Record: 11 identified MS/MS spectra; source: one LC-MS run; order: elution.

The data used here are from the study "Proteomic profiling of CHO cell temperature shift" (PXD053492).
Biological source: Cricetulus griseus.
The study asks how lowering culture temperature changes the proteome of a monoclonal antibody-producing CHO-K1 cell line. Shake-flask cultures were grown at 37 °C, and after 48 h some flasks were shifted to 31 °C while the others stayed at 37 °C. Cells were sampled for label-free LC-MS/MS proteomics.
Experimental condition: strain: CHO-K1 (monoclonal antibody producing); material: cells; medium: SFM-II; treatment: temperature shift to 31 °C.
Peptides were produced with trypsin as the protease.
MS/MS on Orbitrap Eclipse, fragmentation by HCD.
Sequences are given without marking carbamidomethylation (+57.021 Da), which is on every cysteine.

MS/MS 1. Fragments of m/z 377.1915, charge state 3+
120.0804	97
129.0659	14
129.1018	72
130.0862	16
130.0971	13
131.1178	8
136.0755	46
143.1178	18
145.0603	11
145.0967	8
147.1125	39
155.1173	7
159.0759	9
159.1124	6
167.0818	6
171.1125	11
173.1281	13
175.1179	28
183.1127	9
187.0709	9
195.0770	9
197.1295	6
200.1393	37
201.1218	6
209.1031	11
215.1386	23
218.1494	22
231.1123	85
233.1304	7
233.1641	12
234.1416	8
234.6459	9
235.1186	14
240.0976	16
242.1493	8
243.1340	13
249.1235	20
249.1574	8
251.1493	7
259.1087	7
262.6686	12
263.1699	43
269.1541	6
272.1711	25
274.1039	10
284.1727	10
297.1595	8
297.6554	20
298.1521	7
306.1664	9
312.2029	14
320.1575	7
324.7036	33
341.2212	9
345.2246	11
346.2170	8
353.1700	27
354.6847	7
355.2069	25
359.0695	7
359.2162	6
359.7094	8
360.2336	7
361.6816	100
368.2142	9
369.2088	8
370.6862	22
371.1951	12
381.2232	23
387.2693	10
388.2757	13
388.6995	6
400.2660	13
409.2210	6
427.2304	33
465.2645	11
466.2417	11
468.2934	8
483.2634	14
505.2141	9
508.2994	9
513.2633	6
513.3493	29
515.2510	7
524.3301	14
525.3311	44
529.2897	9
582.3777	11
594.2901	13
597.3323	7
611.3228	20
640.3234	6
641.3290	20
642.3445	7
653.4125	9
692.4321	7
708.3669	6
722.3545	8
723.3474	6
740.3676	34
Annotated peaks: imm F (120.0804) | y1-H2O (129.1018) | y1-NH3 (130.0862) | y1 (147.1125) | y2-H2O (200.1393) | y2-NH3 (201.1218) | y2 (218.1494) | a2 (249.1235) | b2-H2O (259.1087) | y5-NH3++ (297.6554) | y5++ (306.1664) | y3 (355.2069) | y6-H2O++ (361.6816) | y6++ (370.6862) | y7++ (427.2304) | y4-NH3 (466.2417) | y4 (483.2634) | y5-NH3 (594.2901) | y5 (611.3228) | y6-H2O (722.3545) | y6-NH3 (723.3474) | y6 (740.3676)
Top candidate: EFIEQQHAK (0.99)
Mods: none; Elemental formula: C50H76N14O16; Monoisotopic mass: 1128.5564 Da; Stretches of unproven order: E1-F2

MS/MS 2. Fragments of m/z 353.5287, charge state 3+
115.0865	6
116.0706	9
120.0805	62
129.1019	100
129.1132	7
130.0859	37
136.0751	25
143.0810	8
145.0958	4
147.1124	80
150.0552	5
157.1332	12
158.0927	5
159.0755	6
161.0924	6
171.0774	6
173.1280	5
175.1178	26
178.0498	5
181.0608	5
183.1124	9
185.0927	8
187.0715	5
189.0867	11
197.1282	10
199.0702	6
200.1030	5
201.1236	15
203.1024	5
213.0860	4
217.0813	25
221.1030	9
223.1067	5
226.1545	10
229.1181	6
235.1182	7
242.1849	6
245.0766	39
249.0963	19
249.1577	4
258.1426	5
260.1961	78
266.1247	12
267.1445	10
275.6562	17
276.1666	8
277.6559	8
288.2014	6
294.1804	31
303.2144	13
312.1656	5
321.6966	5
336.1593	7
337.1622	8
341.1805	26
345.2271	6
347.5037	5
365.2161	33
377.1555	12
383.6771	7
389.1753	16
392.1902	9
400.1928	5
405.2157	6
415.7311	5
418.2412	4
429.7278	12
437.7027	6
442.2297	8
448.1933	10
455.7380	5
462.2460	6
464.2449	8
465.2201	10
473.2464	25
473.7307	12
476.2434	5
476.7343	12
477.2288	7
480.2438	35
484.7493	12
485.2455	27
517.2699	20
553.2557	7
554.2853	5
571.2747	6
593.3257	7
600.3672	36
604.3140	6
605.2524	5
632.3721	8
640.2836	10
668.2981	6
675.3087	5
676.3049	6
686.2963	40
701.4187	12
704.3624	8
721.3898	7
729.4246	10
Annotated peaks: y1-H2O (129.1019) | y1-NH3 (130.0859) | y1 (147.1124) | a2 (201.1236) | b2 (229.1181) | y2-H2O (242.1849) | y2 (260.1961) | internal-PKD (341.1805) | b7++ (400.1928) | y7++ (415.7311) | internal-TPKD (442.2297) | y8-H2O++ (464.2449) | y8++ (473.2464) | y5 (600.3672) | y6 (701.4187)
Top candidate: LDETPKDIK (0.99)
Mods: none; Elemental formula: C46H79N11O17; Monoisotopic mass: 1057.5655 Da; Stretches of unproven order: P5-D7
Apparently also in the isolation window: AQHQLGEFK [z=3] - b2 (200.1030) | y2 (294.1804) | b3 (337.1622) | b4 (465.2201) | y4 (480.2438) | y5 (593.3257) | y6 (721.3898)

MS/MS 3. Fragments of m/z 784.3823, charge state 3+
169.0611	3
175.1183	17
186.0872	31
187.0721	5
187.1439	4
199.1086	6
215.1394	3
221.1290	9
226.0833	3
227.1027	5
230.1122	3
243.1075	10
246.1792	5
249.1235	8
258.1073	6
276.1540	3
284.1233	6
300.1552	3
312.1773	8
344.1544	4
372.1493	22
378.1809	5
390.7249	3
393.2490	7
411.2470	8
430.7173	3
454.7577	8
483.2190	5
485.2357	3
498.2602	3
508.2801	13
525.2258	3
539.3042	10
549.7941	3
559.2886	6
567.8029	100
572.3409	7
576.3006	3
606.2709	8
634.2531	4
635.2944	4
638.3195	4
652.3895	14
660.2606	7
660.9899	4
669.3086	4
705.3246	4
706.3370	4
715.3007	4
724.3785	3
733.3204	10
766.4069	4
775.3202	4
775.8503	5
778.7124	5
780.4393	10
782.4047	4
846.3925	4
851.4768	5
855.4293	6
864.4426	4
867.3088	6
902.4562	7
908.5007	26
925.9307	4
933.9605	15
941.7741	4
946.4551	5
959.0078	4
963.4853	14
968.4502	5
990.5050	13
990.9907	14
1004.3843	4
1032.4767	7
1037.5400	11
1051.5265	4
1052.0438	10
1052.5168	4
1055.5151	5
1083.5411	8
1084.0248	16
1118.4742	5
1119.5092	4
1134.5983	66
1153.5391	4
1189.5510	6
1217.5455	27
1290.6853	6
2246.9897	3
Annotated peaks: b2-NH3 (169.0611) | y1 (175.1183) | b2 (186.0872) | internal-GE (187.0721) | internal-PE-CO (199.1086) | b3-NH3 (226.0833) | internal-PE (227.1027) | b3 (243.1075) | internal-AGE (258.1073) | internal-PEG (284.1233) | internal-GEI (300.1552) | y2 (312.1773) | a4 (344.1544) | b4 (372.1493) | y6++ (390.7249) | y3 (411.2470) | y8++ (454.7577) | internal-PEGAQ (483.2190) | b5 (485.2357) | b6-NH3 (525.2258) | y4 (539.3042) | y10-NH3++ (559.2886) | y10++ (567.8029) | y5 (652.3895) | parent-NH3+++ (778.7124) | y6 (780.4393) | y7 (851.4768) | y8 (908.5007) | y17++ (933.9605) | y18++ (990.5050) | y9 (1037.5400) | y20-CH4SO++ (1051.5265) | y20++ (1083.5411) | b11 (1118.4742) | y10 (1134.5983) | b12-CH4SO (1153.5391) | a12 (1189.5510) | b12 (1217.5455) | y12 (1290.6853)
Top candidate: NAGEIGEM[Oxidation]KDGVPEGAQLQVHR (0.99)
Mods: oxidation on M8; Elemental formula: C97H159N31O35S; Monoisotopic mass: 2350.1336 Da; Stretches of unproven order: N1-A2, G6-D10

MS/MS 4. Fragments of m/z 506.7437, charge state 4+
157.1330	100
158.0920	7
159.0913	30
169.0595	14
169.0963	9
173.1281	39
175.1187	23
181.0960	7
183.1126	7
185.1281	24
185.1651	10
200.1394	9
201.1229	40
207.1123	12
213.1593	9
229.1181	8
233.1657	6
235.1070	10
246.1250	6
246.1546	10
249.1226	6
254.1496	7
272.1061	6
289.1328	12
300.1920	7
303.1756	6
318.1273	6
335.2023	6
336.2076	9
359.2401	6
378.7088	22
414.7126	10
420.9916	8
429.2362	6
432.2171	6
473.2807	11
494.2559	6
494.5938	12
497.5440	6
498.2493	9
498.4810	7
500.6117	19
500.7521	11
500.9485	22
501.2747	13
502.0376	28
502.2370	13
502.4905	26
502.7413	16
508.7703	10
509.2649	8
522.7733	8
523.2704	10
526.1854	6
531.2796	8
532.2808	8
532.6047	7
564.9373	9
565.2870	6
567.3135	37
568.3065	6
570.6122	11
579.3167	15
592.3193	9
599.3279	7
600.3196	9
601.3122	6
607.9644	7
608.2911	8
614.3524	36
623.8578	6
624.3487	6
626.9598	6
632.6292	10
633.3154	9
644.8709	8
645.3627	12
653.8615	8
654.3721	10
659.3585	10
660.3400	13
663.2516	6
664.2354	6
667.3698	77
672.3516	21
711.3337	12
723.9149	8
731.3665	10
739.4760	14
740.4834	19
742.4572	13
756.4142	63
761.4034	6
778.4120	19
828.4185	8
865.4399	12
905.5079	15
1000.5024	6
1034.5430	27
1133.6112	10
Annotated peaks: a2 (158.0920) | imm W (159.0913) | b2-NH3 (169.0595) | y1 (175.1187) | y2 (246.1546) | y3 (359.2401) | y6++ (378.7088) | y4 (473.2807) | y11+++ (494.2559) | parent-H2O++++ (502.2370) | parent-NH3++++ (502.4905) | parent-NH3++++ isotope (502.7413) | y8++ (522.7733) | y8++ isotope (523.2704) | b5-H2O (526.1854) | y13+++ (570.6122) | y9++ (579.3167) | y15+++ (632.6292) | y5 (659.3585) | b6-H2O (663.2516) | b6-NH3 (664.2354) | y10++ (672.3516) | y6 (756.4142)
Top candidate: QGEDNHWICKPWNLAR (0.99)
Mods: only the fixed ones; Elemental formula: C89H130N28O25S; Monoisotopic mass: 2022.9483 Da; Stretches of unproven order: G2-E3, D4-N5, C9-K10

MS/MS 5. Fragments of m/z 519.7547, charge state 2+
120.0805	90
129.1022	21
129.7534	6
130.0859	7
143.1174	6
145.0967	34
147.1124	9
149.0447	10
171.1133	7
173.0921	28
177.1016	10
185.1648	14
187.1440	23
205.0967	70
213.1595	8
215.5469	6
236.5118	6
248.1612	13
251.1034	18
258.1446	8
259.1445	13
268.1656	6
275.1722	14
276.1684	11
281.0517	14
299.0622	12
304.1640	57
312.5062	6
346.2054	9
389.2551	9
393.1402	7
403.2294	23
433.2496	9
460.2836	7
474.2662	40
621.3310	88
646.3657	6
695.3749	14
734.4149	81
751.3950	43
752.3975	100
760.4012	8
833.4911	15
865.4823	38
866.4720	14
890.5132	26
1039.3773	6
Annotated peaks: a2 (251.1034) | y2-NH3 (259.1445) | y2 (276.1684) | y3 (389.2551) | b3 (393.1402) | y4 (460.2836) | y5 (646.3657) | y6 (760.4012)
Top candidate: DYNWAITR (0.90)
Mods: none; Elemental formula: C47H67N13O14; Monoisotopic mass: 1037.4930 Da; Stretches of unproven order: D1-Y2, T7-R8
Apparently also in the isolation window: FGVIFAGAQK [z=2] - y1 (147.1124) | b2 (205.0967) | y2 (275.1722) | b3 (304.1640) | y3 (346.2054) | y4 (403.2294) | y5 (474.2662) | y6 (621.3310) | y7 (734.4149) | y8 (833.4911) | y9 (890.5132)

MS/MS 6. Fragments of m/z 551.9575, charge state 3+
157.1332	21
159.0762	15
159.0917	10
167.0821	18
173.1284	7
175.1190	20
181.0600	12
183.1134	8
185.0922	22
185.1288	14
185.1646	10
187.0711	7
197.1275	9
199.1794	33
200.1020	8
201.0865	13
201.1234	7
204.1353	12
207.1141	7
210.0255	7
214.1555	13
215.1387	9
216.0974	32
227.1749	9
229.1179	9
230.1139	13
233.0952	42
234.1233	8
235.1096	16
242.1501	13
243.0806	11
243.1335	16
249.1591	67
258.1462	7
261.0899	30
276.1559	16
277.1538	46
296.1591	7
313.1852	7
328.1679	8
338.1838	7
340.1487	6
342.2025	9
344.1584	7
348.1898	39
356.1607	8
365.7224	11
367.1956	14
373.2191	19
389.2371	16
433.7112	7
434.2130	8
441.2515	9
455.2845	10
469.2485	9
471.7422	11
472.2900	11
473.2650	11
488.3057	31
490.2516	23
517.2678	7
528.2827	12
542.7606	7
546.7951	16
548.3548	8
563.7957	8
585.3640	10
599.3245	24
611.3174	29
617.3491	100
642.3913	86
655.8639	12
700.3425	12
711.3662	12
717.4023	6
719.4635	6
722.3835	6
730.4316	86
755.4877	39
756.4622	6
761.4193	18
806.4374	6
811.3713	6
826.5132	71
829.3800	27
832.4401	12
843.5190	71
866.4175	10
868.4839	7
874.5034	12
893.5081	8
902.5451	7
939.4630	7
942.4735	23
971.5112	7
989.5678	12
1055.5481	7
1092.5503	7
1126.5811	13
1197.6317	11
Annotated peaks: y2 (204.1353) | b2 (216.0974) | b3 (344.1584) | y8++ (471.7422) | b5 (528.2827) | y10++ (563.7957) | b6 (599.3245) | y12++ (655.8639) | y6 (700.3425) | y13-NH3++ (711.3662) | y7-H2O (811.3713) | y7 (829.3800) | y8 (942.4735) | y9 (1055.5481) | y10 (1126.5811) | y11 (1197.6317)
Top candidate: SQQIAALIEDHMIGK (0.90)
Mods: none; Elemental formula: C71H120N20O23S; Monoisotopic mass: 1652.8556 Da; Stretches of unproven order: S1-Q2, D10-I13, G14-K15

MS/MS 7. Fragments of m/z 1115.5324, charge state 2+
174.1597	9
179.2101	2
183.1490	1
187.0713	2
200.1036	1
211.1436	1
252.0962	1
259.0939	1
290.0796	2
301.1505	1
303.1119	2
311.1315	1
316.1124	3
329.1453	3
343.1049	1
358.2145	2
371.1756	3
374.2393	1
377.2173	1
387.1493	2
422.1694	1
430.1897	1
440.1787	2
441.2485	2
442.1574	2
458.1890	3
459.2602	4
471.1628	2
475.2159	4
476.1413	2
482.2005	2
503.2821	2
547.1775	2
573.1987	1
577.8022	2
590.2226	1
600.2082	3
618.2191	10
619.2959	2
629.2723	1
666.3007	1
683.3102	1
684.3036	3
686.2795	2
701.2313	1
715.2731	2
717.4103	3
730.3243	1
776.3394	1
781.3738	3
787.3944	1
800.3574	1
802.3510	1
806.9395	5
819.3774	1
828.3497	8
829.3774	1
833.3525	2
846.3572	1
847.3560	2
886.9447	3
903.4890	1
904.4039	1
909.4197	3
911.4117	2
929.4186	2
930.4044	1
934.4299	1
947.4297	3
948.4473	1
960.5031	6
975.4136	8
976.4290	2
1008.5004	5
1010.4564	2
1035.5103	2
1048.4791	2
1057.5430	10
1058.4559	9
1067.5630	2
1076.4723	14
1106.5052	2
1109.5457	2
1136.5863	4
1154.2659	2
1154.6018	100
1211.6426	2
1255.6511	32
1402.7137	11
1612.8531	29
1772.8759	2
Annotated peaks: internal-PL-CO (183.1490) | internal-GE (187.0713) | b3 (200.1036) | internal-PL (211.1436) | internal-EE (259.0939) | internal-EC (290.0796) | a4 (301.1505) | b4-H2O (311.1315) | internal-GEE (316.1124) | b4 (329.1453) | internal-PLF (358.2145) | internal-CPL (371.1756) | y3 (374.2393) | internal-AGEE (387.1493) | a5 (430.1897) | b5-H2O (440.1787) | b5 (458.1890) | internal-PLFT (459.2602) | internal-GEEC (476.1413) | y4 (503.2821) | y11++ (577.8022) | a6 (590.2226) | b6-H2O (600.2082) | b6 (618.2191) | b7 (715.2731) | y6 (717.4103) | a8 (800.3574) | y15++ (806.9395) | b8 (828.3497) | y16++ (886.9447) | y8 (903.4890) | a9 (947.4297) | y9 (960.5031) | b9 (975.4136) | y19-H2O++ (1035.5103) | a10 (1048.4791) | y10 (1057.5430) | b10-H2O (1058.4559) | b10 (1076.4723) | y11-H2O (1136.5863) | y11 (1154.6018) | y12 (1255.6511) | y13 (1402.7137) | y15 (1612.8531) | y16 (1772.8759)
Top candidate: AAGEECPLFTPPGGETLEQVK (0.99)
Mods: only the fixed ones; Elemental formula: C97H152N24O34S; Monoisotopic mass: 2229.0623 Da; Stretches of unproven order: A1-G3, G14-E15, T16-L17, Q19-K21

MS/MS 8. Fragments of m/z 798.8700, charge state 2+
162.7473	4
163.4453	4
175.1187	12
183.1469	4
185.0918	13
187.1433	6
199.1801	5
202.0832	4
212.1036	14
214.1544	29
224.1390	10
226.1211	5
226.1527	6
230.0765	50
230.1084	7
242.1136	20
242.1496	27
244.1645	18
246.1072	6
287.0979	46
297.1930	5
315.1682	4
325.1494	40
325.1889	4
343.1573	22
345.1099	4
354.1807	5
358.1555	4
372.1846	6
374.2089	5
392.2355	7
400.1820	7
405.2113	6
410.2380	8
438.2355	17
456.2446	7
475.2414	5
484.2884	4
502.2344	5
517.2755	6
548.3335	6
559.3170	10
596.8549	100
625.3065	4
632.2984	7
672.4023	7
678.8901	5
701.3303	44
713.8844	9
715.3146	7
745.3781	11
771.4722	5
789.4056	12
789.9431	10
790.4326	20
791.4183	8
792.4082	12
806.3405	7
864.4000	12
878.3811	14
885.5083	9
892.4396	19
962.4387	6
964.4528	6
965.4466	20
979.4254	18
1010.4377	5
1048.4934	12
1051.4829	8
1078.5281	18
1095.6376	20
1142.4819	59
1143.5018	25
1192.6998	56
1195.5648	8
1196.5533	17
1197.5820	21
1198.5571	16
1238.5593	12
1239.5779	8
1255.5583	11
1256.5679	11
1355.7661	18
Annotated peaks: y1 (175.1187) | b3 (246.1072) | y5 (517.2755) | y6 (632.2984) | y7 (745.3781) | y8 (892.4396) | b8 (965.4466) | y9 (1078.5281) | y10 (1238.5593)
Top candidate: TGSLCWFLDEAAAR (0.90)
Mods: only the fixed ones; Elemental formula: C70H105N19O22S; Monoisotopic mass: 1595.7402 Da; Stretches of unproven order: T1-S3, E10-A13
Apparently also in the isolation window: QIYPPINVLPSLSR [z=2] - b2 (242.1496) | b3 (405.2113) | y5 (559.3170) | y6 (672.4023) | y7 (771.4722) | y8 (885.5083) | y11 (1192.6998) | y12 (1355.7661)

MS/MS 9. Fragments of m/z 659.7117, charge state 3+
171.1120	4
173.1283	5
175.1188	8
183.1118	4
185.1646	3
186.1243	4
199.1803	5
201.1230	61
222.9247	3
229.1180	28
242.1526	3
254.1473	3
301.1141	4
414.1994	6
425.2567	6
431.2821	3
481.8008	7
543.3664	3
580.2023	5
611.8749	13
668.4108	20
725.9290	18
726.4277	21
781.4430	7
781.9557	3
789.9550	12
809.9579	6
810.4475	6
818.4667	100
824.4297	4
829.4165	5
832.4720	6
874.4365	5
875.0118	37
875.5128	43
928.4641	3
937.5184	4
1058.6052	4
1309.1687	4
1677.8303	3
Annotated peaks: internal-LG (171.1120) | y1 (175.1188) | a2 (201.1230) | b2 (229.1180) | internal-GQD (301.1141) | internal-LGQD (414.1994) | y8++ (425.2567) | y9++ (481.8008) | y11++ (611.8749) | y12++ (668.4108) | y13++ (725.9290) | y13++ isotope (726.4277) | y14-NH3++ (781.4430) | y14++ (789.9550) | y15-NH3++ (809.9579) | y15++ (818.4667) | y8-NH3 (832.4720) | y16++ (875.0118) | y16++ isotope (875.5128)
Top candidate: DLLGQDIFLIGPPGPLRR (0.99)
Mods: none; Elemental formula: C91H149N25O24; Monoisotopic mass: 1976.1207 Da; Stretches of unproven order: D1-L2, F8-L9, G11-R17

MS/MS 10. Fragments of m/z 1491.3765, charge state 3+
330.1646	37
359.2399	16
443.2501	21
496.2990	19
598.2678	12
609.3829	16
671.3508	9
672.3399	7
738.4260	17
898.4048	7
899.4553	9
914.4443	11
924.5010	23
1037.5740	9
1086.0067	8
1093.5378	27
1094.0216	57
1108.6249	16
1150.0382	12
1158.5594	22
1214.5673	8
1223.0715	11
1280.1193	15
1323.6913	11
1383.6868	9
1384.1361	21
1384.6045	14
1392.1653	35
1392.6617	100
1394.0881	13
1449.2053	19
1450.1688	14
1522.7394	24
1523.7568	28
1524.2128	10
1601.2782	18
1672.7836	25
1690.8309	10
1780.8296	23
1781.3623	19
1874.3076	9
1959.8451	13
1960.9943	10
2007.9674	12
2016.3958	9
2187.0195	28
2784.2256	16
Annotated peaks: b3 (330.1646) | y3 (359.2399) | b4 (443.2501) | y4 (496.2990) | internal-PELEE (598.2678) | y5 (609.3829) | b6 (671.3508) | y6 (738.4260) | b8 (914.4443) | y7 (924.5010) | y8 (1037.5740) | y18++ (1093.5378) | y9 (1108.6249) | y23++ (1392.1653) | y23++ isotope (1392.6617) | b16-NH3 (1672.7836)
Top candidate: TDLLLDNESQGSGVFLPELEEPEYCNAQNTALWELHALR (0.90)
Mods: only the fixed ones; Elemental formula: C196H299N51O67S; Monoisotopic mass: 4471.1278 Da; Stretches of unproven order: T1-L3, L5-D6, N7-E8, S9-L16, P17-E21, P22-T30, A37-R39

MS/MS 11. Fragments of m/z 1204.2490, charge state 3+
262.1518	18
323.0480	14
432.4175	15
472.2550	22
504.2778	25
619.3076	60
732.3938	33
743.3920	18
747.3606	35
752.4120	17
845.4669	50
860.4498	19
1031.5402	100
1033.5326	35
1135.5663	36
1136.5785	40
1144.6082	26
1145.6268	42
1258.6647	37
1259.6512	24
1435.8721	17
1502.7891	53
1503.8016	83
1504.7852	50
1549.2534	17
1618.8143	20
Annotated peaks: y2 (262.1518) | internal-PFNL (472.2550) | y4 (504.2778) | y5 (619.3076) | y6 (732.3938) | y13-NH3++ (743.3920) | b6 (747.3606) | y7 (845.4669) | b7 (860.4498) | y9 (1031.5402) | b9 (1135.5663) | b9 isotope (1136.5785) | y10 (1144.6082) | y11 (1258.6647) | y13 (1502.7891) | y13 isotope (1503.8016)
Top candidate: ELVEEFLQFVQLDNDSSDPFNLGELLDELSR (0.90)
Mods: none; Elemental formula: C160H244N38O57; Monoisotopic mass: 3609.7363 Da; Stretches of unproven order: E1-F6, Q8-F9, V10-D18, P19-F20, G23-E24, E28-L29, S30-R31